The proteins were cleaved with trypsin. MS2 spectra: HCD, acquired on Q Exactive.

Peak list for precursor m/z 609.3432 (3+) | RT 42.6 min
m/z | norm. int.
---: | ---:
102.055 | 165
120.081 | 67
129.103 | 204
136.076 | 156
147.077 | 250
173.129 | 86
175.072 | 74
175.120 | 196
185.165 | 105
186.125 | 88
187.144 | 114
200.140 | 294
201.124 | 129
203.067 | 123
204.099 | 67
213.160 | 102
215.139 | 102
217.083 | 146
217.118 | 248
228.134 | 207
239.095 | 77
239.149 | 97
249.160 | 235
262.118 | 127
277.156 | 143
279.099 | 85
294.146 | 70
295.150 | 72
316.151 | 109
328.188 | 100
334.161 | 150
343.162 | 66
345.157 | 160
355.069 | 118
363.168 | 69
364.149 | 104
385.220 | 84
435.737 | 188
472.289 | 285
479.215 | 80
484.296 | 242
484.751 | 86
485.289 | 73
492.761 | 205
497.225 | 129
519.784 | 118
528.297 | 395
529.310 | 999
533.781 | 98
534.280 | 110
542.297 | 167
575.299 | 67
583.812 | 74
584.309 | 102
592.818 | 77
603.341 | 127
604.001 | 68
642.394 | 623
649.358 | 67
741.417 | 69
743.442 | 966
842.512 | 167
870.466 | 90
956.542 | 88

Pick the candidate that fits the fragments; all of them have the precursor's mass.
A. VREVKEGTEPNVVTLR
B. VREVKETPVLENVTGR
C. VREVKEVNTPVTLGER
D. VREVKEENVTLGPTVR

Candidate D.

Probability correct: 0.99
Identified fragments: 102.06 [Imm-E], 120.08 [b2-NH3^2+], 173.13 [int(VT-CO)], 175.12 [y1], 187.14 [int(TL-CO)], 201.12 [int(VT)], 215.14 [int(TL)], 228.13 [y4-NH3^2+], 239.15 [b2-NH3], 343.16 [int(ENV)], 385.22 [b3], 435.74 [b7^2+], 472.29 [y4], 492.76 [b8^2+], 529.31 [y5], 533.78 [b9-NH3^2+], 534.28 [b9-NH3^2+ iso1], 542.30 [b9^2+], 583.81 [b10-H2O^2+], 584.31 [b10-NH3^2+], 592.82 [b10^2+], 603.34 [parent-H2O^3+], 642.39 [y6], 649.36 [b11^2+], 741.42 [b6], 743.44 [y7], 842.51 [y8], 870.47 [b7], 956.54 [y9]